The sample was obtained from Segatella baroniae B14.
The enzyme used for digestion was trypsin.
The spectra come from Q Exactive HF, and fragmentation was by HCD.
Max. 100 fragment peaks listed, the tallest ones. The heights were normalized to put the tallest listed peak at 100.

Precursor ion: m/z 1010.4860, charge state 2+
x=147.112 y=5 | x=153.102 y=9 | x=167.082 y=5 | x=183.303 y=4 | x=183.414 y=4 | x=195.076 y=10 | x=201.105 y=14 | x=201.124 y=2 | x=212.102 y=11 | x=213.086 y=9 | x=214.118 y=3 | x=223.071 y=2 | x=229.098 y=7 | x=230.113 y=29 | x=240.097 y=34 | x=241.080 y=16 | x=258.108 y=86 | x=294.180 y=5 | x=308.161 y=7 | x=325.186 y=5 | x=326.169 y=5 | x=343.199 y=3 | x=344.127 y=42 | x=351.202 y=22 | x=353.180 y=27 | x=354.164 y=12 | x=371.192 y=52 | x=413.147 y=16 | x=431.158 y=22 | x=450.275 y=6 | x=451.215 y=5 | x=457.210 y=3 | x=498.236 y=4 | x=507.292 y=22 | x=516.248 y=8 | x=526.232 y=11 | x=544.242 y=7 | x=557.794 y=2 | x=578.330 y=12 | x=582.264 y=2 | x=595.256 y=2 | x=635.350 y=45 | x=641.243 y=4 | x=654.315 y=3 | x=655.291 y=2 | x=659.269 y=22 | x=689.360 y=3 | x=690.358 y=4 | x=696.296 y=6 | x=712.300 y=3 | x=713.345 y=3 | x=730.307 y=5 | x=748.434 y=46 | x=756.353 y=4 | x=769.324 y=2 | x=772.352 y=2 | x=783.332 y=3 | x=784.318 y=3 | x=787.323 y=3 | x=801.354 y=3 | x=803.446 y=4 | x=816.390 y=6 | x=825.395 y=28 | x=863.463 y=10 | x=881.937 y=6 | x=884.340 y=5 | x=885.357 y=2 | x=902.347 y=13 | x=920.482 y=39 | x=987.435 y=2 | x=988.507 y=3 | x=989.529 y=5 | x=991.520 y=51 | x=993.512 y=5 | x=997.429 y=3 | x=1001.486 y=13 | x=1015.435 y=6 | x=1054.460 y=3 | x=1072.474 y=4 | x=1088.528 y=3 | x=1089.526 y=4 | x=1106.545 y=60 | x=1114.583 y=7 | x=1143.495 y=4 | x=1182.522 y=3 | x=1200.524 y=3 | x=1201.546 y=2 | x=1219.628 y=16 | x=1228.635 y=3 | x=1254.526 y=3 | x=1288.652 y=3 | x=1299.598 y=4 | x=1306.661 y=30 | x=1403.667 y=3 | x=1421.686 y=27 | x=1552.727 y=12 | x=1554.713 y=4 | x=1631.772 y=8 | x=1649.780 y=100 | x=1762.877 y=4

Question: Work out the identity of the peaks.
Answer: {"y17": 1649.78, "b2": 258.11, "y12": 1106.55, "b3": 371.19, "y11": 991.52, "y8": 748.43, "y7": 635.35, "internal PMD": 344.13, "y10": 920.48, "b2-H2O": 240.10, "y14": 1306.66, "a2": 230.11, "y17++": 825.40, "b3-H2O": 353.18, "y15": 1421.69, "y3": 351.20, "internal PMDS": 431.16, "internal PMDSID": 659.27, "y5": 507.29, "y13": 1219.63, "b2-NH3": 241.08, "internal PM-CO": 201.11, "parent-H2O++": 1001.49, "b3-NH3": 354.16, "y16": 1552.73, "y6": 578.33, "y9": 863.46, "y17-H2O": 1631.77, "internal PM": 229.10, "internal PMDSI": 544.24, "b6-H2O": 696.30, "y18++": 881.94, "y4": 450.28, "y17-H2O++": 816.39, "y1": 147.11, "b4-NH3": 451.22, "y2": 294.18, "y18": 1762.88, "y12-NH3": 1089.53, "b12-H2O": 1254.53, "y12-H2O": 1088.53, "internal IPMD": 457.21, "b7-NH3": 784.32, "b7-H2O": 783.33, "y15-H2O": 1403.67, "a3": 343.20, "y14-H2O": 1288.65, "internal GVG": 214.12, "internal SI": 201.12, "b5-NH3": 582.26}

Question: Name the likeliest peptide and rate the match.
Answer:
1) QEIPMDSIDAGDIGAGVGFK, 0.99